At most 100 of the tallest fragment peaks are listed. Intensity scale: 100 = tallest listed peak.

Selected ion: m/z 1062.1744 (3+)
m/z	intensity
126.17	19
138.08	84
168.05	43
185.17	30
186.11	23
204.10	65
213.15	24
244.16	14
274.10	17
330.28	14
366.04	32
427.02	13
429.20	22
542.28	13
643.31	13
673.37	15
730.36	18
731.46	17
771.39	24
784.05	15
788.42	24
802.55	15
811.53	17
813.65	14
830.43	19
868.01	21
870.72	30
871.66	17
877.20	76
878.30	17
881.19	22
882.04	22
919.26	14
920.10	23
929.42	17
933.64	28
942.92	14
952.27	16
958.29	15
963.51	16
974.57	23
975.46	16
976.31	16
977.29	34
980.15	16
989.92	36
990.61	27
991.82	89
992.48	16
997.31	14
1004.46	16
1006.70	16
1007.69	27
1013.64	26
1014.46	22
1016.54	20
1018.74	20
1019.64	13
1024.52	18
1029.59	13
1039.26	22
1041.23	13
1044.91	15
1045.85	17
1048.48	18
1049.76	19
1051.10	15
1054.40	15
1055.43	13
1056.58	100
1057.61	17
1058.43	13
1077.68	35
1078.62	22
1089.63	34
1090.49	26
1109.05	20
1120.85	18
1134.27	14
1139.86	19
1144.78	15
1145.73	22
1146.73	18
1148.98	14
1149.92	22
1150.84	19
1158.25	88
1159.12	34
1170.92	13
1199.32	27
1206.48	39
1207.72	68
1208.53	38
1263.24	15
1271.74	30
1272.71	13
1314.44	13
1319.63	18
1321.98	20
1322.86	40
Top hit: LVTDLTKVHTECCHGDLLECADDRADLAK (confidence 99%)
Modifications: none
Molecular formula: C132H218N38O47S3
Calculated mass: 3183.4999 Da
Mass error: +0.5 ppm
Share of listed intensity explained: 35%
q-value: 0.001
Protein match: Albumin (ALB, P02768)
Residues: 258-286
Species: Homo sapiens
Measured neutral mass: 3183.501 Da
Order taken from the database: L1-V2, T3-T6, E11-D16, C20-D22, R24-K29
Annotation:
- y6, 673.37
- y7 +D, 788.42
- y10 +CAD, 1077.68
- y11 +E, 1206.48
- y12 +L, 1319.63
- y19++, 1039.26
- y20++ +T, 1089.63
- y21++ +H, 1158.25
- y22++ +V, 1207.72
- y23++ +K, 1271.74
- y27+++, 991.82
- b2 +LV, 213.15
- b8, 870.72
- b9 +H, 1007.69
- b16++, 877.20
- b17++ +L, 933.64
- a2, 185.17
- y9 or y18++, 974.57
- b18++ or b27+++, 989.92
- parent-H2O+++, 1056.58
- y10 isotope, 1078.62

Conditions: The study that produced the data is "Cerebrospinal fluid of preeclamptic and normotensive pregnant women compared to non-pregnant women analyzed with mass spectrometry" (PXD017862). Sample source (organism): Homo sapiens. Recorded for this sample: material: cerebrospinal fluid. Enzymatic digestion was performed using trypsin. Spectra from Orbitrap Fusion Lumos, fragmentation method HCD. Fragments were measured at unit resolution, so match them within 0.5 m/z.